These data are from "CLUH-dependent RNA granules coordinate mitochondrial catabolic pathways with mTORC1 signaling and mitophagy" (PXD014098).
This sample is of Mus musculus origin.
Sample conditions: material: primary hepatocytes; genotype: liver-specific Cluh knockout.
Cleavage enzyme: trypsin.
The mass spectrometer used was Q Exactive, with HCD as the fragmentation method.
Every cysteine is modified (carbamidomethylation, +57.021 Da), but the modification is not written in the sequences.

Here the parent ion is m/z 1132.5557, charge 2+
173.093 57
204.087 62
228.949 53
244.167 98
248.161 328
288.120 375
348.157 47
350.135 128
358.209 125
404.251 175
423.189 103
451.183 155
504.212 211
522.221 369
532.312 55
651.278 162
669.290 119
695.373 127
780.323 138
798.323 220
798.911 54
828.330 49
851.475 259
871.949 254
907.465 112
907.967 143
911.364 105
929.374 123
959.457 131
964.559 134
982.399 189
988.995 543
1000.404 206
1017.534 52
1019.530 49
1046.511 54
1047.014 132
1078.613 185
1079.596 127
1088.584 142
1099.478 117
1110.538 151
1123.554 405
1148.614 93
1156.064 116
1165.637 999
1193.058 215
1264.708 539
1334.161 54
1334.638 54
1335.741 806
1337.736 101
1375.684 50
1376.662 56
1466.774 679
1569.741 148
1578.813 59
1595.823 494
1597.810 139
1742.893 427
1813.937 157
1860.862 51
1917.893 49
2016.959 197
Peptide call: TADYAFEMAVSNIRYGAGVTK (99%)
Mods: none
Precursor mass error: +1.1 ppm
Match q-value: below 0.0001
Neutral mass: 2263.097 Da
Order not shown by the fragments: T1-A2, G16-A17, T20-K21
What each peak is:
173.093	b2
248.161	y2
288.120	b3
348.157	internal AFE
350.135	internal ADY
404.251	y4
423.189	a4
451.183	b4
504.212	b5-H2O
522.221	b5
532.312	y6
651.278	b6-H2O
669.290	b6
695.373	y7
780.323	b7-H2O
851.475	y8
871.949	y16²⁺
907.465	y17²⁺
907.967	y17²⁺ 13C
911.364	b8-H2O
929.374	b8
964.559	y9
982.399	b9-H2O
988.995	y18²⁺
1000.404	b9
1046.511	y19²⁺
1047.014	y19²⁺ 13C
1078.613	y10
1099.478	b10
1123.554	parent-H2O²⁺
1148.614	y11-NH3
1165.637	y11
1264.708	y12
1335.741	y13
1466.774	y14
1569.741	b14
1595.823	y15
1742.893	y16
1813.937	y17
1860.862	b17
1917.893	b18
2016.959	b19